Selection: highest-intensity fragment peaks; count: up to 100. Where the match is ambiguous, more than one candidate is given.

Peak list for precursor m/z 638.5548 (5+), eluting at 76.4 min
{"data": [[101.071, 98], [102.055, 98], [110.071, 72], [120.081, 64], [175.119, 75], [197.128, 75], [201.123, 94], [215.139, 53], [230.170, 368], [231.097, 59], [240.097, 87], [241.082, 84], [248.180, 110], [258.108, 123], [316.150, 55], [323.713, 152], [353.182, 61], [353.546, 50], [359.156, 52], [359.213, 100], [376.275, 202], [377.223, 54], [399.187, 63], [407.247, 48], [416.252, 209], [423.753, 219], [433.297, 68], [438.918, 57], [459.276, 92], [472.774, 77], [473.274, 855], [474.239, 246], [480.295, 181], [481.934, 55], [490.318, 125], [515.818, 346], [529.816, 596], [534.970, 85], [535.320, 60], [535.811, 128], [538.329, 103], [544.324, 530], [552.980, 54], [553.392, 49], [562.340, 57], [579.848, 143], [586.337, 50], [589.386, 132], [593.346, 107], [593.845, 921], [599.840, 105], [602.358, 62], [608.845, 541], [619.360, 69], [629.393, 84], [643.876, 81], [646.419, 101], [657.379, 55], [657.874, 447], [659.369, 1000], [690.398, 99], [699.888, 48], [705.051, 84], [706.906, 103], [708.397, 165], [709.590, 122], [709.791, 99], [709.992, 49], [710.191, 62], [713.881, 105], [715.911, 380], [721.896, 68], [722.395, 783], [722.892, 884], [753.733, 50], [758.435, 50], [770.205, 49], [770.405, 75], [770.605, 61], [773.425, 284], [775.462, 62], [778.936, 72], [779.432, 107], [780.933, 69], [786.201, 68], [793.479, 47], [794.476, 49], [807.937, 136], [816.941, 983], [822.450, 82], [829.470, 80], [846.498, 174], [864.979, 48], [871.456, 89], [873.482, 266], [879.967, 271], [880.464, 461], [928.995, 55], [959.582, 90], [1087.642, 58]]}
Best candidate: (tmt)-EN(deam)K(tmt)NLQQEISDLTEQIAEGGK(tmt)R (confident)
Mods: a TMT 6/10/11-plex tag on the N-terminus, deamidation on N2, a TMT 6/10/11-plex tag on K3 and a TMT 6/10/11-plex tag on K21
Molecular formula: C127[13C]12H233N34[15N]3O47
Calculated mass: 3187.7293 Da
Matched intensity: 77%
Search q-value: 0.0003
Order taken from the database: G19-K21
Peak assignments: {"Q immonium": 101.07, "E immonium": 102.06, "y1": 175.12, "internal LT-H2O": 197.13, "internal IS": 201.12, "internal LT": 215.14, "cleaved tag": 230.17, "internal TE": 231.10, "internal QE-H2O": 240.10, "internal QE": 258.11, "internal ISD": 316.15, "y4++": 323.71, "internal TEQ": 359.16, "b1": 359.21, "b3-H2O++": 407.25, "b3++": 416.25, "y6++": 423.75, "b4++": 473.27, "b2": 474.24, "y7++": 480.30, "b5++": 529.82, "y8-H2O++": 535.32, "y8-NH3++": 535.81, "y8++": 544.32, "b6++": 593.85, "y9-H2O++": 599.84, "y9++": 608.85, "y4-NH3": 629.39, "y4": 646.42, "b7++": 657.87, "y10++": 659.37, "y11-H2O++": 706.91, "b8-NH3++": 713.88, "y11++": 715.91, "b8++": 722.40, "b8++ 13C": 722.89, "y5-NH3": 758.44, "y12++": 773.43, "y5": 775.46, "b9++": 778.94, "b9++ 13C": 779.43, "y13-H2O++": 807.94, "y13++": 816.94, "b10++": 822.45, "y6-NH3": 829.47, "y6": 846.50, "b11-NH3++": 871.46, "y14++": 873.48, "b11++": 879.97, "b11++ 13C": 880.46, "y15-H2O++": 929.00, "y7": 959.58, "y8": 1087.64}

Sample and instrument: Organism of origin: Mus musculus. The sample: strain: C57BL/6J; material: quadriceps muscle; extract: TiO2 phosphopeptide enrichment (acetyl-lysine flow-through); sex: male; mixed groups: young, aged, aged + Corylin, pooled reference. Protease used: trypsin. The instrument was Orbitrap Fusion Lumos.